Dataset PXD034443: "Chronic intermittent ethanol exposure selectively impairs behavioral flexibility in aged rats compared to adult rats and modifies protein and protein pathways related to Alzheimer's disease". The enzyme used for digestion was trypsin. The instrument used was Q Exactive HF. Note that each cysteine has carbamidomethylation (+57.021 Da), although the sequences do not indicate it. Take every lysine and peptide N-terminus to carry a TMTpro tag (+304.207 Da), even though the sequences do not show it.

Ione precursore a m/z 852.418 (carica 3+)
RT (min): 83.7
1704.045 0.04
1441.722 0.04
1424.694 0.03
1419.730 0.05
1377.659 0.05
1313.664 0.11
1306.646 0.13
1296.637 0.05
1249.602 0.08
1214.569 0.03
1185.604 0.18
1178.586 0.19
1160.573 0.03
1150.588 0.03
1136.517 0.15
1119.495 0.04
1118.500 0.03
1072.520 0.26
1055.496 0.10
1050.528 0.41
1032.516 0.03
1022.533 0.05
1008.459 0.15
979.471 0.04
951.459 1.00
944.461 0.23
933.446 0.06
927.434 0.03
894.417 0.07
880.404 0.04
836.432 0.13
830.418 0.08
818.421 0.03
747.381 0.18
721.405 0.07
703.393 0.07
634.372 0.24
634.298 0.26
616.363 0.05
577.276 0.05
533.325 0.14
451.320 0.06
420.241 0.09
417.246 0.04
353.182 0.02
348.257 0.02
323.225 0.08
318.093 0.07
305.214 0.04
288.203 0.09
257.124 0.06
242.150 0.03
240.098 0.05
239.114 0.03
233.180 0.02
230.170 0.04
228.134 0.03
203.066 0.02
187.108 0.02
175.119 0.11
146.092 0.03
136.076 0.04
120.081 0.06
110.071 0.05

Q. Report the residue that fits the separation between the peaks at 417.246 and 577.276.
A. Spacing 160.030 -> cysteine (C) with carbamidomethylation, residue mass 160.031.

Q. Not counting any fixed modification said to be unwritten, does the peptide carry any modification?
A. Yes. To report: oxidation on M13.

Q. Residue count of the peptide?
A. A total of 19 residues.

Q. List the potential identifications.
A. DLTSDDVQQLQNM(ox)LGCELR
Reliability: secure

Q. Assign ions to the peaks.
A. [(175.119, "y(1)"), (288.203, "y(2)"), (417.246, "y(3)"), (577.276, "y(4)"), (634.298, "y(5)"), (747.381, "y(6)"), (894.417, "y(7)"), (1008.459, "y(8)"), (1136.517, "y(9)"), (1249.602, "y(10)"), (1377.659, "y(11)"), (420.241, "b(1)"), (533.325, "b(2)"), (634.372, "b(3)"), (721.405, "b(4)"), (836.432, "b(5)"), (951.459, "b(6)"), (1050.528, "b(7)"), (1178.586, "b(8)"), (1306.646, "b(9)"), (1419.730, "b(10)"), (830.418, "y(7)-CH4SO"), (944.461, "y(8)-CH4SO"), (1072.520, "y(9)-CH4SO"), (1118.500, "y(9)-H2O"), (1119.495, "y(9)-NH3"), (1185.604, "y(10)-CH4SO"), (1313.664, "y(11)-CH4SO"), (1441.722, "y(12)-CH4SO"), (616.363, "b(3)-H2O"), (703.393, "b(4)-H2O"), (818.421, "b(5)-H2O"), (933.446, "b(6)-H2O"), (1032.516, "b(7)-H2O"), (1160.573, "b(8)-H2O"), (1022.533, "a(7)"), (1150.588, "a(8)"), (203.066, "internal-SD"), (228.134, "internal-VQ"), (242.150, "internal-QL"), (257.124, "internal-QQ"), (318.093, "internal-SDD"), (305.214, "tag ion")]

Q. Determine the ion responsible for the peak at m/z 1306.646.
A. m/z 1306.646 = b(9); the first 9 residues (DLTSDDVQQ), charge 1+.

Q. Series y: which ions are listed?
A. y1, y2, y3, y4, y5, y6, y7, y8, y9, y10 and y11.

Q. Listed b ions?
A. b1, b2, b3, b4, b5, b6, b7, b8, b9 and b10.

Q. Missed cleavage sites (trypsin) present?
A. No missed cleavages.